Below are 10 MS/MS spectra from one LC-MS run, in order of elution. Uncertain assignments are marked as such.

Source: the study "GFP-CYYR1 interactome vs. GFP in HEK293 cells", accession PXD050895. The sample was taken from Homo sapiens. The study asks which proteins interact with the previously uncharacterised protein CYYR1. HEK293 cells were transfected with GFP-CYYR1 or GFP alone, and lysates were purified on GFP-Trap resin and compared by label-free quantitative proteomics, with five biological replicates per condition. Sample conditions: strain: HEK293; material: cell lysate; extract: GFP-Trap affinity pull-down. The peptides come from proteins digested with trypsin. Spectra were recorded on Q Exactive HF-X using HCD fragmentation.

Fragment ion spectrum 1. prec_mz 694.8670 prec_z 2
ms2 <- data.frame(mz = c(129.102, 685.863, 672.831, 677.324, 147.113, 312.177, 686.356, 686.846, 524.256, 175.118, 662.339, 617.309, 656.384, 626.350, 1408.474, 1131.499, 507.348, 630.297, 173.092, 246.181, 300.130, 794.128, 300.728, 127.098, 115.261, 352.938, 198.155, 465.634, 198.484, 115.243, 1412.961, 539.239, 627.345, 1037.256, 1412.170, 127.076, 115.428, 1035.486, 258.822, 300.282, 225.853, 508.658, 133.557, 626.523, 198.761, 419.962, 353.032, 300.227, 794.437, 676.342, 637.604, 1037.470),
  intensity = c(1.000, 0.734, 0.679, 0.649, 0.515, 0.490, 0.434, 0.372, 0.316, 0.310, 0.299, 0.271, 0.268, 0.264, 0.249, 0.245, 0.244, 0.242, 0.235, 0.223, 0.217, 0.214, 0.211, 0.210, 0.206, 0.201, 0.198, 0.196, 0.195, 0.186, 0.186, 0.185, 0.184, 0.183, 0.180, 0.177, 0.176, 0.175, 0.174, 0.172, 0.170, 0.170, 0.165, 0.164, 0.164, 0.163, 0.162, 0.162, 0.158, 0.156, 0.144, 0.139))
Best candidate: unidentified

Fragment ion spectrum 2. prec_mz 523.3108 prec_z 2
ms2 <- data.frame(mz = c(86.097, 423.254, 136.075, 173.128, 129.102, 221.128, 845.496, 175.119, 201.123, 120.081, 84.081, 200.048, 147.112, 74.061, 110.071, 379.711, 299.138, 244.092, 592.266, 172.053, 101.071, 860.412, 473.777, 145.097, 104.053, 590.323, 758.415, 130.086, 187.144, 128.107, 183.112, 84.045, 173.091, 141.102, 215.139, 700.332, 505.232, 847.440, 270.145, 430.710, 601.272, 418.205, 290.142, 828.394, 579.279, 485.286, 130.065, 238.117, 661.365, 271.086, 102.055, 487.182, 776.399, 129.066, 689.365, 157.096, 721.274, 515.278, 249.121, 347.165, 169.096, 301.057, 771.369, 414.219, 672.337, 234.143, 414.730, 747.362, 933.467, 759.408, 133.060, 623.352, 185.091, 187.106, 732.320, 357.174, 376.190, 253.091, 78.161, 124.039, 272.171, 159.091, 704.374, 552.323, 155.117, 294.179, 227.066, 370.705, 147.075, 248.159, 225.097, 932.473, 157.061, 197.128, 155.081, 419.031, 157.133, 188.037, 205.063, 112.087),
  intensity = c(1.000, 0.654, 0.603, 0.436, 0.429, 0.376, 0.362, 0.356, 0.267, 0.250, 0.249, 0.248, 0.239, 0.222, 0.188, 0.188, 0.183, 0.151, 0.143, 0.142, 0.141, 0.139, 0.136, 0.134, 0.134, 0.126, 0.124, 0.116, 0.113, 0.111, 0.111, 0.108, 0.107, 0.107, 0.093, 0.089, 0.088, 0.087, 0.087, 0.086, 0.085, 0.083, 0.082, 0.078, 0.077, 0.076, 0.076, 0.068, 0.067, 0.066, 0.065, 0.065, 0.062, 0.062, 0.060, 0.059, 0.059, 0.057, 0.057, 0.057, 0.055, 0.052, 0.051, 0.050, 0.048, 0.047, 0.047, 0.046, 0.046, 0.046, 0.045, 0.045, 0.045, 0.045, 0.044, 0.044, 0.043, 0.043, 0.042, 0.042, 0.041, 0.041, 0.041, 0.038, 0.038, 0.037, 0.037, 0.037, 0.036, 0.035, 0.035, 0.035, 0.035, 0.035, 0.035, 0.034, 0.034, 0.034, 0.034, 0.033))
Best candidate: unidentified

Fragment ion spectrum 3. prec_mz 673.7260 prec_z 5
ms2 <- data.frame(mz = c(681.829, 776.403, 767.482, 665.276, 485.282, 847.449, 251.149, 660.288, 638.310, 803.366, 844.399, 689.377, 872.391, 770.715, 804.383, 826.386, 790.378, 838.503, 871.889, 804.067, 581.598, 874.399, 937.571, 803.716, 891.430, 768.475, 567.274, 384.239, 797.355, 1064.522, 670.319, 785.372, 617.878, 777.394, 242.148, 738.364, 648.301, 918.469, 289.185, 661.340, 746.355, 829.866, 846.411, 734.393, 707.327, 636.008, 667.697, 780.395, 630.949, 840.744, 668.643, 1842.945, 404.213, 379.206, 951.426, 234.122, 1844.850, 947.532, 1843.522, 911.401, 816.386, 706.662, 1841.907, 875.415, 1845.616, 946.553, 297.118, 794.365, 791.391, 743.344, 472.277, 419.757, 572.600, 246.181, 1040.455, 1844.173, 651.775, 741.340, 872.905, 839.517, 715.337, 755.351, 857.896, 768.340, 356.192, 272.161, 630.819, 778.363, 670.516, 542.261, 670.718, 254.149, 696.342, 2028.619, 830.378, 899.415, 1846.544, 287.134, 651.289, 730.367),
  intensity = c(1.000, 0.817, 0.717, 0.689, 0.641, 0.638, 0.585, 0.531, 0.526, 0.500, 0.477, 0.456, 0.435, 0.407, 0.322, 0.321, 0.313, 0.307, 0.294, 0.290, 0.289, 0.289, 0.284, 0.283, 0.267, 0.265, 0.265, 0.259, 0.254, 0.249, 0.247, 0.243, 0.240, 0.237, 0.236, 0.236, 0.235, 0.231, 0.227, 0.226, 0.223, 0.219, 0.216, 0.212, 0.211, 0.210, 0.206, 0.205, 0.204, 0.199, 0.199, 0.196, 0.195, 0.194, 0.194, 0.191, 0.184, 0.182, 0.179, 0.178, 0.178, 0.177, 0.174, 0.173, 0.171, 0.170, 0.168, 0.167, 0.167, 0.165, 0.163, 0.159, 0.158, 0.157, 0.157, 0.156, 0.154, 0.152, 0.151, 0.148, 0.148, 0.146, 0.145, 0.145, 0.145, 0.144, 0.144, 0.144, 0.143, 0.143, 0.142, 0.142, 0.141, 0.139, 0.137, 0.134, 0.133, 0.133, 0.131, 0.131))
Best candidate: FENRDQYSHLLSDHFLPYQGHNSFREK
Est. probability: 0.30
Explained peaks:
b(14)³⁺: 581.598
precursor-NH3⁵⁺: 670.319
precursor-NH3⁵⁺ 13C: 670.516
precursor-NH3⁵⁺ 13C2: 670.718
y(11)²⁺: 681.829
y(12)²⁺: 738.364
y(6): 780.395
b(13)-H2O²⁺: 794.365
b(13)²⁺: 803.366
b(14)²⁺: 871.889
b(14)²⁺ 13C: 872.391
b(8): 1040.455

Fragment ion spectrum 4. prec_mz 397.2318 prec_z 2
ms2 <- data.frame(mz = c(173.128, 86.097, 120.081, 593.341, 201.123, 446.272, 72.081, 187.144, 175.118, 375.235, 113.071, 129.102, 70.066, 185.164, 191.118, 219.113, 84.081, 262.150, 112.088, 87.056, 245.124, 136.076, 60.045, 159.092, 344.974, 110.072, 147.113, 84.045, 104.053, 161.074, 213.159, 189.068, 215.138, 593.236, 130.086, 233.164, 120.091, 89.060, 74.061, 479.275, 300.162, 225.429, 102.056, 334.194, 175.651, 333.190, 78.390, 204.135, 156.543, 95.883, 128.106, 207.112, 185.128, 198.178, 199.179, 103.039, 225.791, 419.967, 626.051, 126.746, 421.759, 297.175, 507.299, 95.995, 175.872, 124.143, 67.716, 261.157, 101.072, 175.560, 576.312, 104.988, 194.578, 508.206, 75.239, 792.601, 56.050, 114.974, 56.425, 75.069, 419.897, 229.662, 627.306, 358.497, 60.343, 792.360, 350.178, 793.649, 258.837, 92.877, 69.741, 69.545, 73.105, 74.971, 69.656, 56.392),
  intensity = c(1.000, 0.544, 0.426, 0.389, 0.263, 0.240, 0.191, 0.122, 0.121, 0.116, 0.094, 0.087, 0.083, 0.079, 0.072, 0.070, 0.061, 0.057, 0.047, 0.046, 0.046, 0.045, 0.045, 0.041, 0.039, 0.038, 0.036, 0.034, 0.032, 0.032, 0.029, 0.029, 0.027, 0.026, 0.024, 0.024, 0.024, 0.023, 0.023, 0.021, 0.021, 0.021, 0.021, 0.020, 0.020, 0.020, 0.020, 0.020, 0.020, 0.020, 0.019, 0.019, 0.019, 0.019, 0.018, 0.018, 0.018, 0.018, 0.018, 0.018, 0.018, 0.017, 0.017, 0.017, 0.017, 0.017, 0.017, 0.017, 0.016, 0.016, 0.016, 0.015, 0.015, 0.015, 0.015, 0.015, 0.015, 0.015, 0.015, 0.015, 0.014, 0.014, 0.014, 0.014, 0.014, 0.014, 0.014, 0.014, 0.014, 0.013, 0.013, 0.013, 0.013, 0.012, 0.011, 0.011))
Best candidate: SLFALSR
Est. probability: 0.65
Explained peaks:
a(1): 60.045
Imm-L/I: 86.097
Imm-R-NH3: 112.088
Imm-F: 120.081
a(2): 173.128
y(1): 175.118
internal AL: 185.128
internal FA-CO: 191.118
b(2): 201.123
internal FA: 219.113
y(2)-NH3: 245.124
y(2): 262.150
y(5)²⁺: 297.175
y(3): 375.235
y(4): 446.272
y(5)-NH3: 576.312
y(5): 593.341

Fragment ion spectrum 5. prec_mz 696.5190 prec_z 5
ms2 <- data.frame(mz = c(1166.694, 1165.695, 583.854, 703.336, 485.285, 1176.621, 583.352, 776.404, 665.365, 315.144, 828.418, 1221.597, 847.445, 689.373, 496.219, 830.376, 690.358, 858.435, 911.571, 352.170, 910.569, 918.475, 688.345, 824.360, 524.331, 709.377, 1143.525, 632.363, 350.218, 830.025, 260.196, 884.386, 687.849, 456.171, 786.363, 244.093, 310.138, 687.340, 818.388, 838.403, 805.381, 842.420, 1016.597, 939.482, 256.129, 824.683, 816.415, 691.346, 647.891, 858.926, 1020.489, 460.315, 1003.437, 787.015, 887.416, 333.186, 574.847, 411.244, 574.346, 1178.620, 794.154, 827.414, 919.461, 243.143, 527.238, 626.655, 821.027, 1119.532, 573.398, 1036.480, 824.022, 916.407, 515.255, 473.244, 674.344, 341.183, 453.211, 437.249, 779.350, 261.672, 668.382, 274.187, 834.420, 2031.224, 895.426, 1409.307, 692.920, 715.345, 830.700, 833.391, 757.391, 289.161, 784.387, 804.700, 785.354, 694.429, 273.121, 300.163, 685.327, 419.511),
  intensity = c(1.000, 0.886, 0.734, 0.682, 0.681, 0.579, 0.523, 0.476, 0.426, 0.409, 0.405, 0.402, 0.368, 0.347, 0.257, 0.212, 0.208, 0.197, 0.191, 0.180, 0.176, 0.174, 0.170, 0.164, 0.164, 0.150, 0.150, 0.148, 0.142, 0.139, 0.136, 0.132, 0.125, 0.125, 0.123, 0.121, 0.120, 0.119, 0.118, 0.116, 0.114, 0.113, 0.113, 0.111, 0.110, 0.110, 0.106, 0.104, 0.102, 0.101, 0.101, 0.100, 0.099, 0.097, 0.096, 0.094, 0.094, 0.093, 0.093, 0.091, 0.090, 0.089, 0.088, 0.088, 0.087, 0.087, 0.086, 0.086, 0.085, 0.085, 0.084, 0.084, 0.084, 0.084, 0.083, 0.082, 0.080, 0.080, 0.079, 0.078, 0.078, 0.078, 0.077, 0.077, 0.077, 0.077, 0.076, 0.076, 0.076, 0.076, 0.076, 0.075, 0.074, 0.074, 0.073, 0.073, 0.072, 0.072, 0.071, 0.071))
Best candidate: no confident match

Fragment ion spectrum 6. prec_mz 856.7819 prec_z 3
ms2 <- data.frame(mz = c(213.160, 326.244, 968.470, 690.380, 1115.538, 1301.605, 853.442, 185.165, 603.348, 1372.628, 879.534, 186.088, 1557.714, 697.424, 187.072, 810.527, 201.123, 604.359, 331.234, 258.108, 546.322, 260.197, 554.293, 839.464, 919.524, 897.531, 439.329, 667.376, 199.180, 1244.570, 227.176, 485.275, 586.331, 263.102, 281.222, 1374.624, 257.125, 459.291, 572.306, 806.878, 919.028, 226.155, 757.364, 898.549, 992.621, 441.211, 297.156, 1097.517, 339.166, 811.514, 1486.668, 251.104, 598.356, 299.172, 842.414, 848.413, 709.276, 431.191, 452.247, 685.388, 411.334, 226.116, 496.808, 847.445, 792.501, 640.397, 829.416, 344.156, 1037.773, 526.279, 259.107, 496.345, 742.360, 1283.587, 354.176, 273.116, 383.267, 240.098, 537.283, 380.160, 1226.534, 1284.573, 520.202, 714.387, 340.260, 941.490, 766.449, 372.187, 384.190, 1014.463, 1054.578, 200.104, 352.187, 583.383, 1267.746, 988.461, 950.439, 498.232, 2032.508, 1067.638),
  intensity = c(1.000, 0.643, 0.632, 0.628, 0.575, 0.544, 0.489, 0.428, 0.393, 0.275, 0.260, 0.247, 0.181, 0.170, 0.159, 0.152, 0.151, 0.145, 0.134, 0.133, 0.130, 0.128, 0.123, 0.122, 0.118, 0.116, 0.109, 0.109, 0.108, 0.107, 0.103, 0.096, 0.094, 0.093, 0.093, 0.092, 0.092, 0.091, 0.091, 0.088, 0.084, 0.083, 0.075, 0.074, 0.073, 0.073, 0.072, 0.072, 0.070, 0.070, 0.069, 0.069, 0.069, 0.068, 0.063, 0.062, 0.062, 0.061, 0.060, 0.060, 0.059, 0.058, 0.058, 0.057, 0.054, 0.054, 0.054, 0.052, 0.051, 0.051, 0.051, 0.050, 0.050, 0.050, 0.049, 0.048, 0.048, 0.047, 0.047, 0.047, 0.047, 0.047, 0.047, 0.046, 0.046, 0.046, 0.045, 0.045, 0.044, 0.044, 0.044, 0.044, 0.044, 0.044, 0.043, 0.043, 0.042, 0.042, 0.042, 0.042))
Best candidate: no confident match

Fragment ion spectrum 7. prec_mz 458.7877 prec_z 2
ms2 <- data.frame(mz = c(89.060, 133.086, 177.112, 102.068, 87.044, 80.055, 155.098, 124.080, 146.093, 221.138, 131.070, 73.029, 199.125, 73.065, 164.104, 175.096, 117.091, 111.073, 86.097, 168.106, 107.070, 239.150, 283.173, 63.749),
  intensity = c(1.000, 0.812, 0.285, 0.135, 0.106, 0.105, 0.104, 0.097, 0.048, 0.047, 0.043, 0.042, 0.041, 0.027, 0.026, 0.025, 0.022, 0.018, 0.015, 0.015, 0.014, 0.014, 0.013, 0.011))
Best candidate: unknown

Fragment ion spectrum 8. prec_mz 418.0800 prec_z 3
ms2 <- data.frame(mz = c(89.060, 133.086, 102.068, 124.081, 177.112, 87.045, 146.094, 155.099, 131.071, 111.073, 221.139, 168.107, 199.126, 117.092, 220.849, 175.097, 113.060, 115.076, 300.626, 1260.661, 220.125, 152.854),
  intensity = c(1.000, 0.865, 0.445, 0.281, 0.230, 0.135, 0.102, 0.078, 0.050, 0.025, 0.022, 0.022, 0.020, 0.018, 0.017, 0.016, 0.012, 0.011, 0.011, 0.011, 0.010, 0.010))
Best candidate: no reliable match

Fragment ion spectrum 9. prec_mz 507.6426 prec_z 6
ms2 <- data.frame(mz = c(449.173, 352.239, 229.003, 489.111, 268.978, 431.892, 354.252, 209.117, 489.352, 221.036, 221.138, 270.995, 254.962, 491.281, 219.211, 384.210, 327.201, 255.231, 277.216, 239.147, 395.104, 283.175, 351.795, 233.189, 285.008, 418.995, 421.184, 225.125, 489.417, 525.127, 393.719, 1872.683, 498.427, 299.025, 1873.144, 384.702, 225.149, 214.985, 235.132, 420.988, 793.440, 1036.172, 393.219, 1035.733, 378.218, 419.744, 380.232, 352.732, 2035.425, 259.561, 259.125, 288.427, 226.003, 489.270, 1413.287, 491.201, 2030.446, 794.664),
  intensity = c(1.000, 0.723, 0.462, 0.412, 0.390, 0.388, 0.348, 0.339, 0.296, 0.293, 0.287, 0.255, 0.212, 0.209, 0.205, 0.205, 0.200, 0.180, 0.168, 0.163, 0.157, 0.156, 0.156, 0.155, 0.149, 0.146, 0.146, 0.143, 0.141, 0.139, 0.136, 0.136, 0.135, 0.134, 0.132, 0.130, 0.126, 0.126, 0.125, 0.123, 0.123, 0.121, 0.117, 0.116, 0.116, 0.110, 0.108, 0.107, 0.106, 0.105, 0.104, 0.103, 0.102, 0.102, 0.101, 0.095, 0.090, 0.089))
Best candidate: not identified

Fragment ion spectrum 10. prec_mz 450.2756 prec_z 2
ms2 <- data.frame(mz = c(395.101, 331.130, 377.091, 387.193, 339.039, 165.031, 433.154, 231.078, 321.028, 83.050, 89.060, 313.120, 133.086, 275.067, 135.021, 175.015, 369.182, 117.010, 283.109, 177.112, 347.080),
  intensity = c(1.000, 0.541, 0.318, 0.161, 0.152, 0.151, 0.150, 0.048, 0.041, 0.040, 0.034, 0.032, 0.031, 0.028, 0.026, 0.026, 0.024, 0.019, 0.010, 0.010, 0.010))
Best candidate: none found